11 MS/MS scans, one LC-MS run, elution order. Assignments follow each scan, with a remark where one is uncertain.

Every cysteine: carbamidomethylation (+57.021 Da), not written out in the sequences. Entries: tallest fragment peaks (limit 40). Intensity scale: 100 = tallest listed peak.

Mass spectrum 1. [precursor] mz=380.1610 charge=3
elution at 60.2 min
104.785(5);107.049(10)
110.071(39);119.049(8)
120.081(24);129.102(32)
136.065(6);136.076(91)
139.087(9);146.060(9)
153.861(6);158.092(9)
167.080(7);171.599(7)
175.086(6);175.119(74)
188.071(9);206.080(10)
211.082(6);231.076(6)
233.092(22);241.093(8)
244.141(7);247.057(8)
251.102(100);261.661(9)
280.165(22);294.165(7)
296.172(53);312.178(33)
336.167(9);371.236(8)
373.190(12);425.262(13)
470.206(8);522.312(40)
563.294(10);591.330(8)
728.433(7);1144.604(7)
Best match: DYGNS(ph)PLHR
Probability: 98%
Mass error: +0.6 ppm
Taxon: Homo sapiens
Fragment annotation:
104.785(5) <n/a>;107.049(10) <n/a>
110.071(39) <imm(H)>;119.049(8) <n/a>
120.081(24) <n/a>;129.102(32) <n/a>
136.065(6) <n/a>;136.076(91) <imm(Y)>
139.087(9) <n/a>;146.060(9) <n/a>
153.861(6) <n/a>;158.092(9) <y(1)-NH3>
167.080(7) <n/a>;171.599(7) <n/a>
175.086(6) <n/a>;175.119(74) <y(1)>
188.071(9) <n/a>;206.080(10) <n/a>
211.082(6) <n/a>;231.076(6) <n/a>
233.092(22) <n/a>;241.093(8) <n/a>
244.141(7) <n/a>;247.057(8) <n/a>
251.102(100) <a(2)>;261.661(9) <y(4)^2>
280.165(22) <n/a>;294.165(7) <y(2)-H2O>
296.172(53) <y(5)-H3PO4^2>;312.178(33) <y(2)>
336.167(9) <n/a>;371.236(8) <n/a>
373.190(12) <n/a>;425.262(13) <y(3)>
470.206(8) <n/a>;522.312(40) <y(4)>
563.294(10) <n/a>;591.330(8) <y(5)-H3PO4>
728.433(7) <n/a>;1144.604(7) <n/a>

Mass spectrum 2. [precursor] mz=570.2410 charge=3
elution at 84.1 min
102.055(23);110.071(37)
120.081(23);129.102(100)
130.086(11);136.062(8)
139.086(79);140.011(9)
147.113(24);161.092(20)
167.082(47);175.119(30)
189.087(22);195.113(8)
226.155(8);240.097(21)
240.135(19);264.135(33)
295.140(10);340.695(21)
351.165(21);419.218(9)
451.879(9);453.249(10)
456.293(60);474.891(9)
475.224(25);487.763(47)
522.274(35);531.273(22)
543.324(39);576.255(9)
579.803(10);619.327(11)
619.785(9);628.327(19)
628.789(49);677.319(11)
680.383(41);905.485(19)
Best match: TSS(ph)PPSS(ph)PQHSPALR
Probability: 95%
Mass error: -0.4 ppm
Taxon: Homo sapiens
Fragment annotation:
102.055(23) <n/a>;110.071(37) <imm(H)>
120.081(23) <n/a>;129.102(100) <n/a>
130.086(11) <n/a>;136.062(8) <n/a>
139.086(79) <n/a>;140.011(9) <n/a>
147.113(24) <n/a>;161.092(20) <a(2)>
167.082(47) <n/a>;175.119(30) <y(1)>
189.087(22) <b(2)>;195.113(8) <int. PP>
226.155(8) <n/a>;240.097(21) <n/a>
240.135(19) <n/a>;264.135(33) <n/a>
295.140(10) <n/a>;340.695(21) <y(6)^2>
351.165(21) <n/a>;419.218(9) <n/a>
451.879(9) <y(12)^3>;453.249(10) <y(8)^2>
456.293(60) <y(4)>;474.891(9) <n/a>
475.224(25) <n/a>;487.763(47) <y(9)-H3PO4^2>
522.274(35) <n/a>;531.273(22) <y(10)-H3PO4^2>
543.324(39) <y(5)>;576.255(9) <n/a>
579.803(10) <y(11)-H3PO4^2>;619.327(11) <n/a>
619.785(9) <y(11)-H2O^2>;628.327(19) <y(12)-H3PO4^2>
628.789(49) <y(11)^2>;677.319(11) <y(12)^2>
680.383(41) <y(6)>;905.485(19) <y(8)>

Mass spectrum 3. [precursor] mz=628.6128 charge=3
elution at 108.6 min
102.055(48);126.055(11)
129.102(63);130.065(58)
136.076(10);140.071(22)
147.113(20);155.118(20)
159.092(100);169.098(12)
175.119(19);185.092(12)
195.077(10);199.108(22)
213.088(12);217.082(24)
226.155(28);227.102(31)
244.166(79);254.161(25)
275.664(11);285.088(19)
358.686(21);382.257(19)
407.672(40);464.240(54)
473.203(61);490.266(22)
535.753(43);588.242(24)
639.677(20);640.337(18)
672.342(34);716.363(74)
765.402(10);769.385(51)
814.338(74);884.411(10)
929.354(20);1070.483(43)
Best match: RPKEEEWDPEYT(ph)PK
Probability: 99%
Mass error: +1.4 ppm
Taxon: Homo sapiens
Fragment annotation:
102.055(48) <imm(E)>;126.055(11) <n/a>
129.102(63) <y(1)-H2O>;130.065(58) <n/a>
136.076(10) <imm(Y)>;140.071(22) <n/a>
147.113(20) <y(1)>;155.118(20) <n/a>
159.092(100) <imm(W)>;169.098(12) <n/a>
175.119(19) <n/a>;185.092(12) <int. DP-CO>
195.077(10) <n/a>;199.108(22) <int. PE-CO>
213.088(12) <int. DP>;217.082(24) <n/a>
226.155(28) <y(2)-H2O>;227.102(31) <int. PE>
244.166(79) <y(2)>;254.161(25) <b(2)>
275.664(11) <n/a>;285.088(19) <n/a>
358.686(21) <y(6)-H3PO4^2>;382.257(19) <b(3)>
407.672(40) <y(6)^2>;464.240(54) <n/a>
473.203(61) <n/a>;490.266(22) <y(4)-H3PO4>
535.753(43) <b(8)^2>;588.242(24) <y(4)>
639.677(20) <n/a>;640.337(18) <b(5)>
672.342(34) <n/a>;716.363(74) <y(6)-H3PO4>
765.402(10) <n/a>;769.385(51) <b(6)>
814.338(74) <y(6)>;884.411(10) <n/a>
929.354(20) <y(7)>;1070.483(43) <b(8)>

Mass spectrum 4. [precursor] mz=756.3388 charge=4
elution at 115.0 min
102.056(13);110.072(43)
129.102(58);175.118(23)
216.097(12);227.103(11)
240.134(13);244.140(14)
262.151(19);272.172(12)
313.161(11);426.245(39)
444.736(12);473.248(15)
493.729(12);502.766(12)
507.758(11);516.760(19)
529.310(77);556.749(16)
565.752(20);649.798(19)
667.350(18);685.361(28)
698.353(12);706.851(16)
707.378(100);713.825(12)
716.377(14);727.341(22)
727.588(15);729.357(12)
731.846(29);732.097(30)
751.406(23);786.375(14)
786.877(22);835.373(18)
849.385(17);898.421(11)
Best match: RSS(ph)LPLDHGSPAQENPESEKSS(ph)PAVSR
Probability: 60%
Not ruled out: RSS(ph)LPLDHGSPAQENPESEKS(ph)SPAVSR (15%); RS(ph)SLPLDHGSPAQENPESEKSS(ph)PAVSR (15%)
Too few site-determining ions to place the modification firmly.
Taxon: Homo sapiens
Fragment annotation for the leading candidate:
102.056(13) <imm(E)>;110.072(43) <imm(H)>
129.102(58) <n/a>;175.118(23) <y(1)>
216.097(12) <n/a>;227.103(11) <int. PE>
240.134(13) <n/a>;244.140(14) <b(2)>
262.151(19) <y(2)>;272.172(12) <n/a>
313.161(11) <b(3)-H3PO4>;426.245(39) <b(4)-H3PO4>
444.736(12) <b(8)-H3PO4^2>;473.248(15) <b(9)-H3PO4^2>
493.729(12) <b(8)^2>;502.766(12) <n/a>
507.758(11) <n/a>;516.760(19) <b(10)-H3PO4^2>
529.310(77) <y(5)>;556.749(16) <b(10)-H2O^2>
565.752(20) <b(10)^2>;649.798(19) <b(12)^2>
667.350(18) <n/a>;685.361(28) <y(7)-H3PO4>
698.353(12) <n/a>;706.851(16) <n/a>
707.378(100) <n/a>;713.825(12) <b(13)^2>
716.377(14) <n/a>;727.341(22) <n/a>
727.588(15) <n/a>;729.357(12) <b(14)-H3PO4^2>
731.846(29) <prec-H3PO4^4>;732.097(30) <prec-H3PO4^4 M+1>
751.406(23) <b(7)-H3PO4>;786.375(14) <b(15)-H3PO4^2>
786.877(22) <b(15)-H3PO4^2 M+1>;835.373(18) <b(15)^2>
849.385(17) <b(7)>;898.421(11) <n/a>

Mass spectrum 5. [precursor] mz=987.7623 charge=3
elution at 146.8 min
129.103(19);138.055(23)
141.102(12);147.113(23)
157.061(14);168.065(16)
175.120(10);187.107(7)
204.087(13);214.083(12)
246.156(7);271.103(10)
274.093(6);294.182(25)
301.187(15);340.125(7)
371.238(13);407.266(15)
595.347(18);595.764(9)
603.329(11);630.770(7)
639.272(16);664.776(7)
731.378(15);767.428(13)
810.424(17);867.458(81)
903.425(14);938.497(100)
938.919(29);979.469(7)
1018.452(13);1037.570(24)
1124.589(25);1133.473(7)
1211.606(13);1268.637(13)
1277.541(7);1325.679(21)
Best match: LTRYS(ph)QGDDDGSSSSGGSSVAGSQSTLFK
Probability: 70%
Not ruled out: LT(ph)RYSQGDDDGSSSSGGSSVAGSQSTLFK (25%)
Too few site-determining ions to place the modification firmly.
Taxon: Homo sapiens
Fragment annotation for the leading candidate:
129.103(19) <y(1)-H2O>;138.055(23) <n/a>
141.102(12) <n/a>;147.113(23) <y(1)>
157.061(14) <n/a>;168.065(16) <n/a>
175.120(10) <n/a>;187.107(7) <int. SV>
204.087(13) <n/a>;214.083(12) <n/a>
246.156(7) <n/a>;271.103(10) <n/a>
274.093(6) <n/a>;294.182(25) <y(2)>
301.187(15) <n/a>;340.125(7) <n/a>
371.238(13) <b(3)>;407.266(15) <y(3)>
595.347(18) <y(5)>;595.764(9) <b(11)-H3PO4^2>
603.329(11) <b(5)-H3PO4>;630.770(7) <n/a>
639.272(16) <b(12)-H3PO4^2>;664.776(7) <n/a>
731.378(15) <b(6)-H3PO4>;767.428(13) <n/a>
810.424(17) <y(7)>;867.458(81) <y(8)>
903.425(14) <b(8)-H3PO4>;938.497(100) <y(9)>
938.919(29) <n/a>;979.469(7) <n/a>
1018.452(13) <b(9)-H3PO4>;1037.570(24) <y(10)>
1124.589(25) <y(11)>;1133.473(7) <b(10)-H3PO4>
1211.606(13) <y(12)>;1268.637(13) <y(13)>
1277.541(7) <b(12)-H3PO4>;1325.679(21) <y(14)>

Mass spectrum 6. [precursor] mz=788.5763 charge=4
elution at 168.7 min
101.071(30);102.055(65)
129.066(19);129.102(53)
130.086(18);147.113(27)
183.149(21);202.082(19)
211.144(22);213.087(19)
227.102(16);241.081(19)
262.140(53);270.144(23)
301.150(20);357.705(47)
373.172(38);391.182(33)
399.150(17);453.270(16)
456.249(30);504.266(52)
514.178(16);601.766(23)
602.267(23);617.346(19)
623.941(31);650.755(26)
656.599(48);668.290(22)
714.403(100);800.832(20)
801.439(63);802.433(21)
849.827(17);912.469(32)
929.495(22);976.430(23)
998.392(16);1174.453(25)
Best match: KKGFNGCDS(ph)PEPDGEDS(ph)LEQSPLLEDK
Probability: 99%
Mass error: -0.5 ppm
Taxon: Homo sapiens
Fragment annotation:
101.071(30) <imm(Q)>;102.055(65) <imm(E)>
129.066(19) <n/a>;129.102(53) <b(2)^2>
130.086(18) <y(1)-NH3>;147.113(27) <y(1)>
183.149(21) <int. PL-CO>;202.082(19) <n/a>
211.144(22) <int. PL>;213.087(19) <int. PD>
227.102(16) <int. PE>;241.081(19) <n/a>
262.140(53) <y(2)>;270.144(23) <n/a>
301.150(20) <n/a>;357.705(47) <y(6)^2>
373.172(38) <y(3)-H2O>;391.182(33) <y(3)>
399.150(17) <int. EPDG>;453.270(16) <int. PLLE>
456.249(30) <y(8)-H2O^2>;504.266(52) <y(4)>
514.178(16) <int. PDGED>;601.766(23) <b(11)-H3PO4^2>
602.267(23) <b(11)-H3PO4^2 M+1>;617.346(19) <y(5)>
623.941(31) <n/a>;650.755(26) <b(11)^2>
656.599(48) <n/a>;668.290(22) <n/a>
714.403(100) <y(6)>;800.832(20) <b(15)-H3PO4^2>
801.439(63) <y(7)>;802.433(21) <n/a>
849.827(17) <b(15)^2>;912.469(32) <y(8)-NH3>
929.495(22) <y(8)>;976.430(23) <b(9)-H3PO4>
998.392(16) <b(18)-H3PO4^2>;1174.453(25) <n/a>

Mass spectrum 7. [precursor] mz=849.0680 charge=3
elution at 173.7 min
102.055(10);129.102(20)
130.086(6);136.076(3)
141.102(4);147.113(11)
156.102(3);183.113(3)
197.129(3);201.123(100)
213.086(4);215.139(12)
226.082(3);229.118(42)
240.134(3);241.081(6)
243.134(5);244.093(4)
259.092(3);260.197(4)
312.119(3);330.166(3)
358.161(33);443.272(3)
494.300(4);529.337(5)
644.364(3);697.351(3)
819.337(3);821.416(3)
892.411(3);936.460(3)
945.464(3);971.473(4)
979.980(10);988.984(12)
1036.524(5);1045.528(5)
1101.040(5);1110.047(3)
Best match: DIEISTEEEKDTGDLKDS(ph)SLLK
Probability: 45%
Not ruled out: DIEISTEEEKDTGDLKDSS(ph)LLK (40%)
Too few site-determining ions to place the modification firmly.
Taxon: Homo sapiens
Fragment annotation for the leading candidate:
102.055(10) <imm(E)>;129.102(20) <y(1)-H2O>
130.086(6) <y(1)-NH3>;136.076(3) <n/a>
141.102(4) <n/a>;147.113(11) <y(1)>
156.102(3) <n/a>;183.113(3) <n/a>
197.129(3) <n/a>;201.123(100) <a(2)>
213.086(4) <n/a>;215.139(12) <int. IE-CO>
226.082(3) <n/a>;229.118(42) <b(2)>
240.134(3) <n/a>;241.081(6) <int. EE-H2O>
243.134(5) <int. IE>;244.093(4) <n/a>
259.092(3) <int. EE>;260.197(4) <y(2)>
312.119(3) <n/a>;330.166(3) <a(3)>
358.161(33) <b(3)>;443.272(3) <y(8)-H3PO4^2>
494.300(4) <n/a>;529.337(5) <y(5)-H3PO4>
644.364(3) <y(6)-H3PO4>;697.351(3) <n/a>
819.337(3) <n/a>;821.416(3) <n/a>
892.411(3) <n/a>;936.460(3) <n/a>
945.464(3) <y(17)-H3PO4^2>;971.473(4) <n/a>
979.980(10) <n/a>;988.984(12) <y(18)-H3PO4^2>
1036.524(5) <n/a>;1045.528(5) <y(19)-H3PO4^2>
1101.040(5) <n/a>;1110.047(3) <y(20)-H3PO4^2>

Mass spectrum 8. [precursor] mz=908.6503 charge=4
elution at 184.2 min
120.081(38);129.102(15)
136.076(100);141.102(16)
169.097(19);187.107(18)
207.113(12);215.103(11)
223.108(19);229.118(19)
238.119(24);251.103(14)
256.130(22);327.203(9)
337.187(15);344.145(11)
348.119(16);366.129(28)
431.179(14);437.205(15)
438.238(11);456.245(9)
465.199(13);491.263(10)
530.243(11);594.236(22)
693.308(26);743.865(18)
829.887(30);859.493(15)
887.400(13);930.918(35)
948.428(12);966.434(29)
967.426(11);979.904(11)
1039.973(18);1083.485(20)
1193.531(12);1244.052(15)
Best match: YSDVEVPASVTGYSFASDGDSGTCSPLRHS(ph)FQK
Probability: 55%
Not ruled out: YSDVEVPASVTGYSFASDGDSGTCS(ph)PLRHSFQK (30%); YSDVEVPASVTGYSFASDGDS(ph)GTCSPLRHSFQK (5%)
Too few site-determining ions to place the modification firmly.
Taxon: Homo sapiens
Fragment annotation for the leading candidate:
120.081(38) <imm(F)>;129.102(15) <y(1)-H2O>
136.076(100) <imm(Y)>;141.102(16) <int. PA-CO>
169.097(19) <int. PA>;187.107(18) <int. SV>
207.113(12) <n/a>;215.103(11) <int. DV>
223.108(19) <a(2)>;229.118(19) <int. VE>
238.119(24) <int. PAS-H2O>;251.103(14) <b(2)>
256.130(22) <int. PAS>;327.203(9) <n/a>
337.187(15) <n/a>;344.145(11) <int. DVE>
348.119(16) <b(3)-H2O>;366.129(28) <b(3)>
431.179(14) <int. SDVE>;437.205(15) <a(4)>
438.238(11) <n/a>;456.245(9) <int. PASVT>
465.199(13) <b(4)>;491.263(10) <y(4)-H3PO4>
530.243(11) <n/a>;594.236(22) <b(5)>
693.308(26) <b(6)>;743.865(18) <y(13)-H3PO4^2>
829.887(30) <y(15)-H3PO4^2>;859.493(15) <n/a>
887.400(13) <y(16)-H3PO4^2>;930.918(35) <y(17)-H3PO4^2>
948.428(12) <b(9)>;966.434(29) <y(18)-H3PO4^2>
967.426(11) <n/a>;979.904(11) <y(17)^2>
1039.973(18) <y(19)-H3PO4^2>;1083.485(20) <y(20)-H3PO4^2>
1193.531(12) <y(22)-H3PO4^2>;1244.052(15) <y(23)-H3PO4^2>

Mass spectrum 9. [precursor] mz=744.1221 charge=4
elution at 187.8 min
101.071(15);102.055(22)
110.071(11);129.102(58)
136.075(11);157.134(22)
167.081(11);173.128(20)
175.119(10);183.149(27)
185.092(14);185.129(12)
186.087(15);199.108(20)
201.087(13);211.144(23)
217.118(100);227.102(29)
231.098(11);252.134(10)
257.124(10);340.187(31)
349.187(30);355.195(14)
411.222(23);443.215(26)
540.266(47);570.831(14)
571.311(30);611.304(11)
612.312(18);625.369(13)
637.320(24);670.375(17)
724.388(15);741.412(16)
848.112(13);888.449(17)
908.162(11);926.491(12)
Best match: ALPLEAEPPPGPPS(ph)PSVTTEGQAVKPEPT
Probability: 65%
Not ruled out: ALPLEAEPPPGPPSPS(ph)VTTEGQAVKPEPT (15%); ALPLEAEPPPGPPSPSVT(ph)TEGQAVKPEPT (5%)
Too few site-determining ions to place the modification firmly.
Taxon: Homo sapiens
Fragment annotation for the leading candidate:
101.071(15) <imm(Q)>;102.055(22) <y(1)-H2O>
110.071(11) <n/a>;129.102(58) <n/a>
136.075(11) <n/a>;157.134(22) <a(2)>
167.081(11) <n/a>;173.128(20) <n/a>
175.119(10) <n/a>;183.149(27) <n/a>
185.092(14) <n/a>;185.129(12) <b(2)>
186.087(15) <n/a>;199.108(20) <y(2)-H2O>
201.087(13) <n/a>;211.144(23) <n/a>
217.118(100) <y(2)>;227.102(29) <n/a>
231.098(11) <n/a>;252.134(10) <int. PPG>
257.124(10) <int. GQA>;340.187(31) <int. PLE>
349.187(30) <int. PPPG>;355.195(14) <int. KPE>
411.222(23) <int. PLEA>;443.215(26) <y(4)>
540.266(47) <int. PLEAE>;570.831(14) <n/a>
571.311(30) <y(5)>;611.304(11) <n/a>
612.312(18) <n/a>;625.369(13) <n/a>
637.320(24) <int. PLEAEP>;670.375(17) <y(6)>
724.388(15) <b(7)>;741.412(16) <y(7)>
848.112(13) <n/a>;888.449(17) <n/a>
908.162(11) <n/a>;926.491(12) <y(9)>

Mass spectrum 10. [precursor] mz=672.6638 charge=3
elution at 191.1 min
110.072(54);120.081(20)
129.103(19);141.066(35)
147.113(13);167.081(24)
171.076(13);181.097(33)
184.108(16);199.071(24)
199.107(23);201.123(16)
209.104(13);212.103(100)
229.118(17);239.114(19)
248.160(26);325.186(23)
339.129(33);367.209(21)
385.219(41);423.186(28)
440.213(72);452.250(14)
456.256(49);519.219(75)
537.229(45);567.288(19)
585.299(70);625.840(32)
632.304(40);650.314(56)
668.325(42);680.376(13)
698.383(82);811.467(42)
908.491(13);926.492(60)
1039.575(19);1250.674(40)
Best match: ESAS(ph)PTIPNLDLLEAHTK
Probability: 75%
Not ruled out: ES(ph)ASPTIPNLDLLEAHTK (20%)
Too few site-determining ions to place the modification firmly.
Taxon: Homo sapiens
Fragment annotation for the leading candidate:
110.072(54) <imm(H)>;120.081(20) <n/a>
129.103(19) <y(1)-H2O>;141.066(35) <n/a>
147.113(13) <y(1)>;167.081(24) <n/a>
171.076(13) <n/a>;181.097(33) <int. PT-H2O>
184.108(16) <y(3)-H2O^2>;199.071(24) <b(2)-H2O>
199.107(23) <int. PT>;201.123(16) <int. LD-CO>
209.104(13) <int. AH>;212.103(100) <int. PN>
229.118(17) <int. LD>;239.114(19) <int. HT>
248.160(26) <y(2)>;325.186(23) <int. IPN>
339.129(33) <n/a>;367.209(21) <y(3)-H2O>
385.219(41) <y(3)>;423.186(28) <n/a>
440.213(72) <int. PNLD>;452.250(14) <n/a>
456.256(49) <y(4)>;519.219(75) <n/a>
537.229(45) <n/a>;567.288(19) <y(5)-H2O>
585.299(70) <y(5)>;625.840(32) <y(11)^2>
632.304(40) <n/a>;650.314(56) <n/a>
668.325(42) <b(7)-H3PO4>;680.376(13) <y(6)-H2O>
698.383(82) <y(6)>;811.467(42) <y(7)>
908.491(13) <y(8)-H2O>;926.492(60) <y(8)>
1039.575(19) <y(9)>;1250.674(40) <y(11)>

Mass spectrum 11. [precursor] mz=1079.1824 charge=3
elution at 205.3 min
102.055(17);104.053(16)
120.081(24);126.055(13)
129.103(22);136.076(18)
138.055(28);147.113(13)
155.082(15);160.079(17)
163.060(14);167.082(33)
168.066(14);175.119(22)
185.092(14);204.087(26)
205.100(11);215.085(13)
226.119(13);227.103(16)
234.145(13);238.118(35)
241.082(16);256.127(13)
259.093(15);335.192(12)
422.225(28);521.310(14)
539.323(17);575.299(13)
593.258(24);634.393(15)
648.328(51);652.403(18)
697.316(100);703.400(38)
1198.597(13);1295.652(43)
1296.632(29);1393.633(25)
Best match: ATGPVLISTADFEGPMPSAPPEAES(ph)PLASTSK
Probability: 90%
Mass error: +6.5 ppm
Taxon: Homo sapiens
Fragment annotation:
102.055(17) <imm(E)>;104.053(16) <imm(M)>
120.081(24) <imm(F)>;126.055(13) <n/a>
129.103(22) <y(1)-H2O>;136.076(18) <n/a>
138.055(28) <n/a>;147.113(13) <y(1)>
155.082(15) <b(2)-H2O>;160.079(17) <n/a>
163.060(14) <n/a>;167.082(33) <int. PS-H2O>
168.066(14) <n/a>;175.119(22) <n/a>
185.092(14) <int. PS>;204.087(26) <n/a>
205.100(11) <n/a>;215.085(13) <n/a>
226.119(13) <n/a>;227.103(16) <int. PE>
234.145(13) <y(2)>;238.118(35) <int. TGP-H2O>
241.082(16) <n/a>;256.127(13) <int. TGP>
259.093(15) <n/a>;335.192(12) <y(3)>
422.225(28) <y(4)>;521.310(14) <b(6)-H2O>
539.323(17) <b(6)>;575.299(13) <n/a>
593.258(24) <n/a>;634.393(15) <b(7)-H2O>
648.328(51) <y(13)-H3PO4^2>;652.403(18) <b(7)>
697.316(100) <y(13)^2>;703.400(38) <y(7)>
1198.597(13) <y(12)-H3PO4>;1295.652(43) <y(13)-H3PO4>
1296.632(29) <n/a>;1393.633(25) <y(13)>

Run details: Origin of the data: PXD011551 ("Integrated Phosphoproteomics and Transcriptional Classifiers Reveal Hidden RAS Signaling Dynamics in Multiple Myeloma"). The sample is from Homo sapiens. Experimental condition: health: multiple myeloma; strain: AMO-1; extract: phosphopeptide enrichment (Fe3+-IMAC). Enzymatic digestion was performed using trypsin. Fragmentation: HCD; instrument: Q Exactive Plus.